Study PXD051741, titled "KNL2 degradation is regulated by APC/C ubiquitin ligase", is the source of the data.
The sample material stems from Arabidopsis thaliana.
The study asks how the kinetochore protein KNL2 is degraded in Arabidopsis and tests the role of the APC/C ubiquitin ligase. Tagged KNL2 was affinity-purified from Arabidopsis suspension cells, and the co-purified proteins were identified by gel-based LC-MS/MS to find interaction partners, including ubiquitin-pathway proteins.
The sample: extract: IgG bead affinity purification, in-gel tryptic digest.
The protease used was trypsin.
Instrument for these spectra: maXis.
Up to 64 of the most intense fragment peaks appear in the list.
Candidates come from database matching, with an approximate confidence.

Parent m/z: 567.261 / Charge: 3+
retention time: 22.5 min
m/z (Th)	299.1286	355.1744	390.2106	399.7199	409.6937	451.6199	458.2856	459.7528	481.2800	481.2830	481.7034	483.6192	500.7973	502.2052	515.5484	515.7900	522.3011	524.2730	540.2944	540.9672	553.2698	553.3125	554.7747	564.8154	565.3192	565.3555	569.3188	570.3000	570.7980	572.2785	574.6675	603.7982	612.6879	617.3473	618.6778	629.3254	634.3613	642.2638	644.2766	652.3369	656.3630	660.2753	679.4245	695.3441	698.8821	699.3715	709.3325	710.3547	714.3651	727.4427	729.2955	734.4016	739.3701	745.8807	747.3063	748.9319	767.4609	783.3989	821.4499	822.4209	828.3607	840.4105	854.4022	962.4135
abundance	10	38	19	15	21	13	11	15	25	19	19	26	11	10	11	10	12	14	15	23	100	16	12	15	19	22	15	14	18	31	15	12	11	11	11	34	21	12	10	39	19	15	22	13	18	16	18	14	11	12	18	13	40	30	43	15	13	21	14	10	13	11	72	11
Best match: YGGHSSASVDSVYQSR
Confidence: 0.99
Modifications: none
Chemical formula: C71H106N22O27
Calculated monoisotopic mass: 1698.7598 Da
Matched intensity: 30%
Neutral mass: 1698.761 Da
Ion assignments: 390.2106 (y3 +QSR); 553.2698 (y4 +Y); 652.3369 (y5 +V); 739.3701 (y6 +S); 854.4022 (y7 +D); 502.2052 (b5); 660.2753 (b7 +SA); 747.3063 (b8 +S); 642.2638 (b7-H2O); 729.2955 (b8-H2O); 828.3607 (b9-H2O)